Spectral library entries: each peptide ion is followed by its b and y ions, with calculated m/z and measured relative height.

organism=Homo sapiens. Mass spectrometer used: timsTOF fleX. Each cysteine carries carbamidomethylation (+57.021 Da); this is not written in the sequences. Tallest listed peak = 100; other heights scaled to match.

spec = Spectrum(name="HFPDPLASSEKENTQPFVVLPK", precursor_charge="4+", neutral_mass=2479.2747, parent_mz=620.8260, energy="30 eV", mz=[456.318, 497.214, 555.386, 594.267, 669.820, 700.401, 702.455, 707.351, 726.841, 777.365, 778.388, 799.508, 851.954, 865.420, 887.473, 927.566, 952.452], rel=[69, 85, 54, 67, 49, 64, 38, 56, 70, 84, 55, 100, 25, 46, 30, 9, 54], ion=["y4", "b4", "y5", "b5", "b12 2+", "y12 2+", "y6", "b6", "b13 2+", "b14 2+", "b7", "y7", "y15 2+", "b8", "y16 2+", "y8", "b9"])

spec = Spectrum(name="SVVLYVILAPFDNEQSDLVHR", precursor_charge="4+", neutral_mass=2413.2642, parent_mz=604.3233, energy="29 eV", mz=[562.324, 606.784, 661.392, 726.389, 728.844, 764.363, 774.476, 820.905, 854.448, 877.447, 1097.533], rel=[25, 60, 35, 57, 100, 62, 33, 36, 34, 39, 38], ion=["b5", "y10 2+", "b6", "y6", "y12 2+", "y13 2+", "b7", "y14 2+", "y7", "y15 2+", "y9"])

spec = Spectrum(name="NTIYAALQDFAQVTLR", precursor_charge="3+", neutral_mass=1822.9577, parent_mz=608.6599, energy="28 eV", mz=[288.203, 329.182, 389.251, 475.259, 488.319, 563.282, 595.830, 616.378, 631.349, 634.320, 687.415, 747.404, 748.399, 834.483, 875.462, 949.510, 990.489, 1077.569, 1261.690], rel=[72, 97, 100, 83, 42, 77, 75, 61, 44, 66, 94, 62, 56, 50, 55, 52, 46, 57, 38], ion=["y2", "b3", "y3", "y8 2+", "y4", "b5", "y10 2+", "y5", "y11 2+", "b6", "y6", "b7", "y13 2+", "y7", "b8", "y8", "b9", "y9", "y11"])

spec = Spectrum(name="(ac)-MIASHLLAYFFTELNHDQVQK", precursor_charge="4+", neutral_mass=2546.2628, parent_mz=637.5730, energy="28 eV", mz=[358.180, 377.696, 521.773, 582.270, 606.304, 679.839, 753.373, 754.384, 808.439, 834.904, 868.427, 870.423, 879.476, 981.511, 1042.539], rel=[46, 100, 86, 25, 73, 93, 9, 60, 48, 65, 61, 99, 61, 24, 69], ion=["b3", "y6 2+", "b9 2+", "b5", "y10 2+", "y11 2+", "y12 2+", "y6", "b7", "y13 2+", "y7", "y14 2+", "b8", "y8", "b9"])

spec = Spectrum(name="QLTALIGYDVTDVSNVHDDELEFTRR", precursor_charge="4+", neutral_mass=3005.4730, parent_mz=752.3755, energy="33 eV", mz=[414.235, 527.319, 640.403, 659.313, 697.424, 809.384, 858.919, 860.488, 916.432, 966.956, 975.515, 1016.490, 1074.004, 1074.583, 1155.535, 1184.046, 1290.658], rel=[48, 61, 36, 46, 55, 19, 40, 21, 36, 100, 29, 83, 48, 50, 41, 61, 25], ion=["b4", "b5", "b6", "y10 2+", "b7", "y13 2+", "y14 2+", "b8", "y15 2+", "y16 2+", "b9", "y17 2+", "y18 2+", "b10", "y19 2+", "y20 2+", "b12"])

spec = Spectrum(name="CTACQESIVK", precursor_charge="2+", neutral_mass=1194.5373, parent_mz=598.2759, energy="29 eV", mz=[333.123, 575.340, 703.398, 837.287, 863.429, 934.466, 950.371], rel=[100, 77, 19, 60, 62, 59, 68], ion=["b3", "y5", "y6", "b7", "y7", "y8", "b8"])

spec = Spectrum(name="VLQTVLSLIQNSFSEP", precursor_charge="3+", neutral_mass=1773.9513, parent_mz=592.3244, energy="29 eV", mz=[341.218, 541.334, 654.419, 741.451, 808.347, 854.535], rel=[6, 100, 35, 49, 35, 32], ion=["b3", "b5", "b6", "b7", "y7", "b8"])

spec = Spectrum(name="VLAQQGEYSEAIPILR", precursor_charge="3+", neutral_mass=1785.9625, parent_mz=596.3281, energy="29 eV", mz=[401.287, 498.340, 540.314, 611.424, 682.461, 726.378, 811.504, 889.441, 976.473, 1105.516, 1176.553], rel=[38, 100, 14, 26, 6, 62, 26, 22, 22, 45, 44], ion=["y3", "y4", "b5", "y5", "y6", "b7", "y7", "b8", "b9", "b10", "b11"])

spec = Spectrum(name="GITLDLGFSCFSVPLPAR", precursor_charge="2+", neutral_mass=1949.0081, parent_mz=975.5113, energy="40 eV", mz=[343.209, 456.293, 500.271, 553.346, 613.356, 652.414, 670.377, 817.445, 886.515, 904.477, 1133.577, 1211.577, 1280.646, 1337.667, 1397.677, 1450.751], rel=[100, 6, 33, 45, 30, 43, 48, 52, 36, 42, 30, 27, 39, 31, 29, 25], ion=["y3", "y4", "b5", "y5", "b6", "y6", "b7", "b8", "y8", "b9", "y10", "b11", "y11", "y12", "b13", "y13"])

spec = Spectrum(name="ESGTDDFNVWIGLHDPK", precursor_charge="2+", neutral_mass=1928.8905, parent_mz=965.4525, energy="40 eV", mz=[490.178, 496.251, 609.336, 666.357, 779.441, 866.316, 965.385, 965.520, 1064.589, 1178.632, 1325.700, 1686.740], rel=[43, 100, 49, 60, 42, 28, 88, 54, 44, 23, 27, 41], ion=["b5", "y4", "y5", "y6", "y7", "b8", "b9", "y8", "y9", "y10", "y11", "b15"])

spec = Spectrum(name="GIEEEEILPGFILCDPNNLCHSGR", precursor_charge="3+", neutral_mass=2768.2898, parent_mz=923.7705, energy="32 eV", mz=[429.198, 558.241, 687.283, 800.367, 913.451, 928.930, 985.472, 1042.014, 1054.485, 1106.536], rel=[82, 60, 67, 100, 40, 75, 49, 61, 53, 69], ion=["b4", "b5", "b6", "b7", "b8", "y16 2+", "y17 2+", "y18 2+", "y9", "y19 2+"])